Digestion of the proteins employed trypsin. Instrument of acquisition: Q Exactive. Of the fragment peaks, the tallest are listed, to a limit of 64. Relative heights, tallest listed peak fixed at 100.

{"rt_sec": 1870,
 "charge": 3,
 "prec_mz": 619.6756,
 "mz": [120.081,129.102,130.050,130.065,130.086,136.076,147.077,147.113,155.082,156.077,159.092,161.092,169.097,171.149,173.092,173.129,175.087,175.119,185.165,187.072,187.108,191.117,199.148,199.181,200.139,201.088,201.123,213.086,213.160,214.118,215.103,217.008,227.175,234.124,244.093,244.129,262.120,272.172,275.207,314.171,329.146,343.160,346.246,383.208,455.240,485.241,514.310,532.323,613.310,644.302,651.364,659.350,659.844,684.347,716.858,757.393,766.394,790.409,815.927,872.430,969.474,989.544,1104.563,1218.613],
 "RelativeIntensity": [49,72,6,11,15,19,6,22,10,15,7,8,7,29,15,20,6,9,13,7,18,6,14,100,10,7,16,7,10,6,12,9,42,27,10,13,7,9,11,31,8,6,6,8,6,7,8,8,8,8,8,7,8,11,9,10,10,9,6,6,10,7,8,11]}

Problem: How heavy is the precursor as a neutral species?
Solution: Applying (m/z − 1.00728) × 3 yields 1856.005 Da.

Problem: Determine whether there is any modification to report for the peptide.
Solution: Negative.

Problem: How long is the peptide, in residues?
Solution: Number of residues: 16.

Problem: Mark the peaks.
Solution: [(147.113, "y1 +K"), (275.207, "y2 +K"), (346.246, "y3 +A"), (532.323, "y4 +W"), (790.409, "y6 +EE"), (989.544, "y8 +AK"), (1104.563, "y9 +D"), (1218.613, "y10 +N"), (659.350, "y11²⁺ +V"), (716.858, "y12²⁺ +D"), (766.394, "y13²⁺ +V"), (815.927, "y14²⁺ +V"), (227.175, "b2 +II"), (129.102, "y1-H2O"), (130.086, "y1-NH3"), (514.310, "y4-H2O"), (757.393, "y13-H2O²⁺"), (199.181, "a2"), (314.171, "VVD internal"), (329.146, "DVN internal"), (159.092, "imm(W)")]

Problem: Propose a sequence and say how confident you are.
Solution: IIVVDVNDAKEEWAKK, 0.99

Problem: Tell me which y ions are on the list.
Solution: y1, y2, y3, y4, y6, y8, y9, y10, y11, y12, y13 and y14.

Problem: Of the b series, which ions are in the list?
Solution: b2.

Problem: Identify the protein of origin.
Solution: S-(hydroxymethyl)glutathione dehydrogenase (CC77DRAFT_1023456, A0A177DDT2, Alternaria alternata), residues 226 to 241 (other genes whose proteins hold it: 1).

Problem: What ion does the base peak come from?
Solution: At m/z 199.181: a2, corresponding to the first 2 residues (II), charge 1+, minus CO.